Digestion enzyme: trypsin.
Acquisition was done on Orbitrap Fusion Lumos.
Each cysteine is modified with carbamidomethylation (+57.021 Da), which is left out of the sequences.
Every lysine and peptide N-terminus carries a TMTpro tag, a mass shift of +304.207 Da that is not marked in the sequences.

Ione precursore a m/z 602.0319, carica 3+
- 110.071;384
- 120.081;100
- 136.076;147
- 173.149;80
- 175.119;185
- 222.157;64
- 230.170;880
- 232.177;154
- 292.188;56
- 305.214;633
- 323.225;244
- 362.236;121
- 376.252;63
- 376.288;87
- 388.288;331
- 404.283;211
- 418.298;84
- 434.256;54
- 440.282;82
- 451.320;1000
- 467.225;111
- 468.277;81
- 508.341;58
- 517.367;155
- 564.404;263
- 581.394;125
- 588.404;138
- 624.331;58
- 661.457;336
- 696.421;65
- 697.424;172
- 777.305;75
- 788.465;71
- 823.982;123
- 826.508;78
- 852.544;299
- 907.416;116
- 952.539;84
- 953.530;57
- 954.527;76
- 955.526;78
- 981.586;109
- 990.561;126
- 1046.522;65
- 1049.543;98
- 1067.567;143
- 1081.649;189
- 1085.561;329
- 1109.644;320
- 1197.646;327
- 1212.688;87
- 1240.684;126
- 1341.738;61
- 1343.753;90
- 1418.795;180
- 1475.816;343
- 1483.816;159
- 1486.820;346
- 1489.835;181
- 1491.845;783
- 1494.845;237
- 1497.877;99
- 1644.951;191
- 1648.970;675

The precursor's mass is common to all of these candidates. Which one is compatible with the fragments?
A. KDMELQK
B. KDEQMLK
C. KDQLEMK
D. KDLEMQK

B, i.e. KDEQMLK. Looking at matched b and y ions, we get 4 for A, 8 for B, 4 for C and 4 for D.

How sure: 99%
Identified fragments: {"y1+": 451.320, "y2+": 564.404, "y5+": 952.539, "y6+": 1067.567, "b2+": 852.544, "b3+": 981.586, "b4+": 1109.644, "b5+": 1240.684, "a4+": 1081.649, "a5+": 1212.688, "cleaved tag": 305.214}